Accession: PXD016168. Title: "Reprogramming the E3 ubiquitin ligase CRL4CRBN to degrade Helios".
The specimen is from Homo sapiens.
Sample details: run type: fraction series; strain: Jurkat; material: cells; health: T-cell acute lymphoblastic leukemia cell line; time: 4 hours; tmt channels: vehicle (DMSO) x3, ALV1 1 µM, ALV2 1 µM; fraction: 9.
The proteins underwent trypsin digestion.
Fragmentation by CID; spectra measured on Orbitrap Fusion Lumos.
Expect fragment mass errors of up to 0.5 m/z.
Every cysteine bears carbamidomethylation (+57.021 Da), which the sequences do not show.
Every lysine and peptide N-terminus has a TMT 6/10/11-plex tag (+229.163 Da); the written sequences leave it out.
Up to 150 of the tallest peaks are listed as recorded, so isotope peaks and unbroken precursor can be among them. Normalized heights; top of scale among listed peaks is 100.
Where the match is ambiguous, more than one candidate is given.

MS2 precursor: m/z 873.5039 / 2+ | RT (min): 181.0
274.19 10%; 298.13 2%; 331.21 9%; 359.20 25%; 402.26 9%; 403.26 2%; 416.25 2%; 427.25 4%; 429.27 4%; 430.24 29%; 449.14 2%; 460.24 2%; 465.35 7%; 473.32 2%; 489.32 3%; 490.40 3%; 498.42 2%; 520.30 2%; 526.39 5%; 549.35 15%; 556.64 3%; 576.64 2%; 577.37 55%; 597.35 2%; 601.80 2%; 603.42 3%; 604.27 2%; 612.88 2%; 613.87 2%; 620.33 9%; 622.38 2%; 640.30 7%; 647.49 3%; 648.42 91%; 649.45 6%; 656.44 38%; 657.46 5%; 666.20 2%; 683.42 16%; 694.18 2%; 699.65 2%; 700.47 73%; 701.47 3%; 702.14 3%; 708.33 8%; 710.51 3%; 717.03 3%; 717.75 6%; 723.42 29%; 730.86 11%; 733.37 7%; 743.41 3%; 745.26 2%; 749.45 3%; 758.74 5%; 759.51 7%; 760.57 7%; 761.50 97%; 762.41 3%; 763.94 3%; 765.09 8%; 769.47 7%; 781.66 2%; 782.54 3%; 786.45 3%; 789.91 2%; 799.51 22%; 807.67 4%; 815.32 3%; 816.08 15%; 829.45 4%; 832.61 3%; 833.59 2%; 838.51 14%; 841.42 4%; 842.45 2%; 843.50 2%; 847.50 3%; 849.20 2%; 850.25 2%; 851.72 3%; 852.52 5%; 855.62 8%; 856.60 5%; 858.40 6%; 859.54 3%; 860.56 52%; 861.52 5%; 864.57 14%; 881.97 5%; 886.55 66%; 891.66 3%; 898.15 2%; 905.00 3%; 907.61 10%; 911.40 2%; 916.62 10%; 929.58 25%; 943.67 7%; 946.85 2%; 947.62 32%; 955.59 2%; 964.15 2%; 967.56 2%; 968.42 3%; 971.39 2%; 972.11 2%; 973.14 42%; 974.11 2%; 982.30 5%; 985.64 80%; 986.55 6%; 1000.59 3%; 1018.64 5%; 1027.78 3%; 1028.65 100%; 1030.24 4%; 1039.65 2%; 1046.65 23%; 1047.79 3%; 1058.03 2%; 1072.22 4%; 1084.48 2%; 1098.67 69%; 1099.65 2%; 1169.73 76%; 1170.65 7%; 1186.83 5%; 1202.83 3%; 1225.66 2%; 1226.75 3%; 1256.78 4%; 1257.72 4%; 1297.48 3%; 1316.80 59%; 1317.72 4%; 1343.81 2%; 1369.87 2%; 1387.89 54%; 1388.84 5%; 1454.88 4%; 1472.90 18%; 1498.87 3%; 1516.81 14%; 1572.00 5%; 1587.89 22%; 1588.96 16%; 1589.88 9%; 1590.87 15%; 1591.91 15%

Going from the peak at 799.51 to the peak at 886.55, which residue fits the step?
A gap of 87.04 fits serine (S), residue mass 87.03.

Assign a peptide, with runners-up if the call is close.
1) EAFAIVSVPLSEVR (almost certain, 99%)

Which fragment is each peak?
274.19 = y2 +VR; 603.42 = y5 +LSE; 700.47 = y6 +P; 799.51 = y7 +V; 886.55 = y8 +S; 985.64 = y9 +V; 1098.67 = y10 +I; 1169.73 = y11 +A; 1316.80 = y12 +F; 1387.89 = y13 +A; 359.20 = b1 +E; 430.24 = b2 +A; 577.37 = b3 +F; 648.42 = b4 +A; 761.50 = b5 +I; 860.56 = b6 +V; 947.62 = b7 +S; 1046.65 = b8 +V; 1256.78 = b10 +PL; 1343.81 = b11 +S; 1472.90 = b12 +E; 1572.00 = b13 +V; 473.32 = y4-NH3; 683.42 = y6-NH3; 782.54 = y7-NH3; 967.56 = y9-H2O; 1369.87 = y13-H2O; 743.41 = b5-H2O; 929.58 = b7-H2O; 1028.65 = b8-H2O; 1454.88 = b12-H2O; 331.21 = a1; 402.26 = a2; 549.35 = a3; 620.33 = a4; 832.61 = a6; 1018.64 = a8; 864.57 = prec-H2O++; 649.45 = b4 13C; 701.47 = y6 13C; 762.41 = b5 13C; 861.52 = b6 13C; 986.55 = y9 13C; 1047.79 = b8 13C; 1099.65 = y10 13C; 1170.65 = y11 13C; 1257.72 = b10 13C; 1317.72 = y12 13C; 1388.84 = y13 13C

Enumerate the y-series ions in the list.
y2, y5, y6, y7, y8, y9, y10, y11, y12 and y13.

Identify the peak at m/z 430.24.
You are looking at b2 at m/z 430.24, which corresponds to the first 2 residues (EA), charge 1+.

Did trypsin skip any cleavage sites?
There are none.

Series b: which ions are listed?
b1, b2, b3, b4, b5, b6, b7, b8, b10, b11, b12 and b13.